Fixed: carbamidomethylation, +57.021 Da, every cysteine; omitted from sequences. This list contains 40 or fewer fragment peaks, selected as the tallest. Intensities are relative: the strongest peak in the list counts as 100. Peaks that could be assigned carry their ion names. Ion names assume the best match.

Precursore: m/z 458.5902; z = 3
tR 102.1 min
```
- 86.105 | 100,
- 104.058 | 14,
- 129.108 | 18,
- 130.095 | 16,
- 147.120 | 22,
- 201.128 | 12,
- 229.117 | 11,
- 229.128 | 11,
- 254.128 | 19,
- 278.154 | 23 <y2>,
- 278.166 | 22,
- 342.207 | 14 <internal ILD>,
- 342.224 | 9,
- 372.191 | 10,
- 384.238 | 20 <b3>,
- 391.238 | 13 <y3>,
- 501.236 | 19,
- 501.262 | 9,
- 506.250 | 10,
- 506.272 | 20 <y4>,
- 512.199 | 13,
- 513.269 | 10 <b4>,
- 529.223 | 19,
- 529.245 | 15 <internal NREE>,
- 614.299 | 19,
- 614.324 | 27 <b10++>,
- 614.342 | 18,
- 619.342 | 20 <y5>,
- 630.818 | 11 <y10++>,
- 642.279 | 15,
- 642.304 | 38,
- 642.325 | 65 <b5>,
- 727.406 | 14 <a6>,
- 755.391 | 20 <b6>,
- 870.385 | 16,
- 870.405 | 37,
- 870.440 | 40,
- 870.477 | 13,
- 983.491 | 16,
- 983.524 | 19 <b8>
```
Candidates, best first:
1. INREEILDLMK, secure
Modifications: none
Formula: C59H104N16O19S
Intensity explained: 35%
Bonds covered: 9 of 10
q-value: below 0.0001
Observed mass: 1372.749 Da
Residues the ladder does not order: N2-R3

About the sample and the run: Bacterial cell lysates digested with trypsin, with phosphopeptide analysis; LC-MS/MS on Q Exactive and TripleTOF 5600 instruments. The sample: organism: Helicobacter pylori. The protein sample was treated with trypsin for digestion.